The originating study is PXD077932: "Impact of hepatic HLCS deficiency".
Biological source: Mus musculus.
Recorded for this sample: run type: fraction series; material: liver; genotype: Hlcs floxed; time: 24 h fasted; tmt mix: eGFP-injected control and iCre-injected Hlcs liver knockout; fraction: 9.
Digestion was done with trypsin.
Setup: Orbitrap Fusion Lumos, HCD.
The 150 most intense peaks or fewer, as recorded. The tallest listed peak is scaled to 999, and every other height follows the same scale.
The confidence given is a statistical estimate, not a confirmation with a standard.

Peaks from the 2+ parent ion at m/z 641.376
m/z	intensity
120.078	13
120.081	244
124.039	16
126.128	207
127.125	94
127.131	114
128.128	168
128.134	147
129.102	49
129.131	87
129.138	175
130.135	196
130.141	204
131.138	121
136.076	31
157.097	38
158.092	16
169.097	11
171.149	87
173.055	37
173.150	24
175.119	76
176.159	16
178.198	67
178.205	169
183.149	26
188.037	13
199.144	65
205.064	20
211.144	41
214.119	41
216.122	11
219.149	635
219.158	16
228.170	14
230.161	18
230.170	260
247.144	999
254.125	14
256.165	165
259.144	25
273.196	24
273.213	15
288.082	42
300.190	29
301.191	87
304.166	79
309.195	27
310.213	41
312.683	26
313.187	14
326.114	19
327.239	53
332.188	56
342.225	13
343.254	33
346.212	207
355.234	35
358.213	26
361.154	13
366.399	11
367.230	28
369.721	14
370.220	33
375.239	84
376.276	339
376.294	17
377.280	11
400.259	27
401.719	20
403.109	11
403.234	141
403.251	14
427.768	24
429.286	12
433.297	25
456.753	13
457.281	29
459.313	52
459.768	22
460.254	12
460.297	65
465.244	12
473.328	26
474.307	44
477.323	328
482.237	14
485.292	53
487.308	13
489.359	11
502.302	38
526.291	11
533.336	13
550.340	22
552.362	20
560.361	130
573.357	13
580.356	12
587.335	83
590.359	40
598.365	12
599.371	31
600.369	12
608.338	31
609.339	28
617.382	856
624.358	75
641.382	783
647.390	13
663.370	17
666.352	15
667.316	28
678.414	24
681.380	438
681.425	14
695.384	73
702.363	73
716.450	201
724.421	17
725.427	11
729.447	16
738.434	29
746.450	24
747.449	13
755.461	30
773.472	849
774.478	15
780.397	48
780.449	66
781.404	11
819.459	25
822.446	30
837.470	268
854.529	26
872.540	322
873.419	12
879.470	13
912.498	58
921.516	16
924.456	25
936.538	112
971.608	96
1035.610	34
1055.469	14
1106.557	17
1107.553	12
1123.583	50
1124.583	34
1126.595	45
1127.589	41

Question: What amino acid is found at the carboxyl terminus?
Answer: Residue: lysine (K).

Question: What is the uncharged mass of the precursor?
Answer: With 1.00728 as the proton mass, (m/z − 1.00728) × 2 = 1280.737 Da.

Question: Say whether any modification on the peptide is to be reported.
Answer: Yes. To report: oxidation on M8 and a TMT 6/10/11-plex tag on K10.

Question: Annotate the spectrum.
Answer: 376.28 (y1) | 477.32 (y2) | 624.36 (y3) | 681.38 (y4) | 780.45 (y5) | 837.47 (y6) | 936.54 (y7) | 1035.61 (y8) | 247.14 (b2) | 346.21 (b3) | 502.30 (b5) | 459.31 (y2-H2O) | 460.30 (y2-NH3) | 560.36 (y3-CH4SO) | 617.38 (y4-CH4SO) | 663.37 (y4-H2O) | 716.45 (y5-CH4SO) | 773.47 (y6-CH4SO) | 819.46 (y6-H2O) | 872.54 (y7-CH4SO) | 459.77 (y7-H2O²⁺) | 460.25 (y7-NH3²⁺) | 971.61 (y8-CH4SO) | 219.15 (a2) | 474.31 (a5) | 129.10 (internal VG-CO) | 157.10 (internal VG) | 171.15 (internal VV-CO) | 199.14 (internal VV) | 205.06 (internal GM[Oxidation]) | 214.12 (internal GVG) | 256.17 (internal VVG) | 313.19 (internal VGVG) | 355.23 (internal VVGV) | 361.15 (internal GVGM[Oxidation]) | 403.23 (internal FVVG) | 120.08 (immonium F) | 230.17 (intact tag) | 126.13 (reporter ion) | 127.13 (reporter ion) | 127.13 (reporter ion) | 128.13 (reporter ion) | 128.13 (reporter ion) | 129.13 (reporter ion) | 129.14 (reporter ion) | 130.14 (reporter ion) | 130.14 (reporter ion) | 131.14 (reporter ion) | 377.28 (y1 isotope) | 774.48 (y6-CH4SO isotope)

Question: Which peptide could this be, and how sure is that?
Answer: VFVVGVGM[Oxidation]TK[TMT6plex] (0.99)